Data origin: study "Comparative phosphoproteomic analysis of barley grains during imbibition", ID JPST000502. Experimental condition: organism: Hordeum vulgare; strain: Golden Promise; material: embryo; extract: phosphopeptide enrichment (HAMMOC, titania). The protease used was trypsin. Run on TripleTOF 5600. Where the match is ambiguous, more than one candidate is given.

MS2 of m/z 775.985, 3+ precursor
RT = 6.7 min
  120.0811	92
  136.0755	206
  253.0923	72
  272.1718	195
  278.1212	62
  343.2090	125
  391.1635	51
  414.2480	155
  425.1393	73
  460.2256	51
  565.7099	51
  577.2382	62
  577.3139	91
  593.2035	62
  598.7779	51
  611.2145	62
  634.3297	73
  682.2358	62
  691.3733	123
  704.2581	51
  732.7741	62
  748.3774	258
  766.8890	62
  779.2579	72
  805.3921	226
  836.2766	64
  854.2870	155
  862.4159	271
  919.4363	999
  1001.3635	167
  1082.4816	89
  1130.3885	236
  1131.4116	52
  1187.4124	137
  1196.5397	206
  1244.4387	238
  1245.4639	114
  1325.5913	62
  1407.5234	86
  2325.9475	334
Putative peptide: DHGDADAN(deam)GFEGGYGGGGGGYAAPR (fairly high, 95%)
Chemical formula: C97H132N30O38; Calculated monoisotopic mass: 2324.9319 Da; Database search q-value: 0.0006; Residues the ladder does not order: D1-H2, G3-D4, A5-D6, N8-G9, P24-R25
What each peak is:
  120.0811	92 (F immonium)
  136.0755	206 (Y immonium)
  253.0923	72 (b2)
  272.1718	195 (y2)
  278.1212	62 (unknown)
  343.2090	125 (y3)
  391.1635	51 (AN(deam)GF internal)
  414.2480	155 (y4)
  425.1393	73 (b4)
  460.2256	51 (y11^2)
  565.7099	51 (b11^2)
  577.2382	62 (unknown)
  577.3139	91 (y5)
  593.2035	62 (b6-H2O)
  598.7779	51 (y14^2)
  611.2145	62 (b6)
  634.3297	73 (y6)
  682.2358	62 (b7)
  691.3733	123 (unknown)
  704.2581	51 (b14^2)
  732.7741	62 (b15^2)
  748.3774	258 (y8)
  766.8890	62 (unknown)
  779.2579	72 (b8-H2O)
  805.3921	226 (y9)
  836.2766	64 (b9-H2O)
  854.2870	155 (b9)
  862.4159	271 (y10)
  919.4363	999 (y11)
  1001.3635	167 (b10)
  1082.4816	89 (y12)
  1130.3885	236 (b11)
  1131.4116	52 (unknown)
  1187.4124	137 (b12)
  1196.5397	206 (y14)
  1244.4387	238 (b13)
  1245.4639	114 (unknown)
  1325.5913	62 (y15)
  1407.5234	86 (b14)
  2325.9475	334 (parent)